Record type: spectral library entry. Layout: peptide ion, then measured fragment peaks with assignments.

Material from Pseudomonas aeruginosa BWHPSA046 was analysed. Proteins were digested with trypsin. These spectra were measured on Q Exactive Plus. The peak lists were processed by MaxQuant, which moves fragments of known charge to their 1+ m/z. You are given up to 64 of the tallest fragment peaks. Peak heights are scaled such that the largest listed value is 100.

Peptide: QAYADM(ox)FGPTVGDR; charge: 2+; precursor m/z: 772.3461
110.072	11	?
120.081	27	immonium F
127.086	24	?
136.076	100	immonium Y
143.117	9	?
165.065	8	?
172.108	23	a2
175.119	50	y1
179.049	9	?
182.092	11	b2-H2O
186.126	9	?
197.885	9	?
200.103	17	b2
200.139	10	?
242.151	21	?
288.202	25	?
289.097	16	?
290.080	36	?
307.104	11	?
346.138	16	b3-NH3
347.167	46	y3
363.165	30	b3
400.249	10	?
446.237	11	y4
531.213	33	b5-H2O
560.278	10	?
644.330	73	y6
674.579	11	?
701.354	96	y7
764.364	13	?
798.387	12	?
826.389	46	?
848.417	37	y8
995.469	11	y9
1110.466	21	?
1118.495	13	?
1122.551	12	?
1124.568	12	?
1181.527	21	y11
1237.624	22	?
1281.575	25	?
1442.897	17	?
1461.671	59	?
1525.665	39	?
Posterior probability: 99%

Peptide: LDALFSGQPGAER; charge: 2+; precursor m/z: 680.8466
97.834	4	?
100.113	2	?
110.072	7	?
112.087	2	immonium R-NH3
120.081	14	immonium F
127.087	11	?
129.103	8	?
129.543	3	?
136.076	8	?
144.079	3	?
157.134	3	?
158.092	9	y1-NH3
159.092	6	?
167.056	9	?
175.118	27	y1
185.128	3	?
187.106	3	?
199.181	3	?
201.124	6	a2
215.114	6	?
221.085	3	?
225.043	13	?
227.174	4	?
229.118	15	b2
239.095	12	?
246.154	3	?
249.123	3	?
254.151	3	?
270.107	3	?
283.644	2	?
295.102	3	?
299.061	10	?
300.154	28	b3
302.098	9	?
362.183	6	?
379.208	100	?
385.244	3	a4
413.240	5	b4
421.173	3	?
446.180	3	?
447.226	4	internal DALF
450.167	3	?
494.235	67	?
529.271	24	y5
545.264	3	?
560.275	10	?
645.794	3	?
659.347	5	?
664.266	3	?
714.350	14	y7
715.366	3	?
717.292	3	?
744.339	3	?
784.468	3	?
801.382	35	y8
803.431	6	?
836.378	3	?
878.388	4	?
948.449	47	y9
1061.529	7	y10
Posterior probability: 99%

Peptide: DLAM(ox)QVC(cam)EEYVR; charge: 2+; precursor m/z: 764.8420
110.072	8	?
120.081	8	?
127.087	5	?
129.103	4	?
136.076	16	immonium Y
138.055	11	?
155.082	6	?
165.070	6	?
173.057	4	?
173.129	6	?
175.119	32	y1
185.165	11	?
187.145	5	?
201.124	36	a2
202.054	5	?
215.139	5	?
216.098	7	?
219.080	10	internal AM(ox)
226.082	6	?
229.118	29	b2
242.149	4	?
244.093	7	?
272.172	6	?
274.189	5	y2
276.102	6	internal M(ox)Q
282.143	6	b3-H2O
284.161	4	?
287.099	7	?
288.202	12	?
300.155	31	b3
302.170	4	?
347.139	5	internal AM(ox)Q
360.158	6	?
401.287	9	?
416.140	4	?
437.253	9	y3
447.192	6	b4
472.324	30	?
510.145	6	?
566.292	11	y4
575.248	6	b5
597.746	5	?
610.310	4	?
618.792	7	?
642.428	100	?
672.353	4	?
695.332	11	y5
710.425	6	?
732.845	5	parent-CH4SO^2
741.493	25	?
855.365	81	y6
855.537	46	?
954.432	54	y7
966.571	9	?
983.600	39	?
1012.531	9	?
1065.463	15	y8-NH3
1082.491	55	y8
1106.604	7	?
1112.637	29	?
1113.624	10	?
1165.521	11	y9-CH4SO
1229.526	12	y9
1236.564	6	y10-CH4SO
Posterior probability: 99%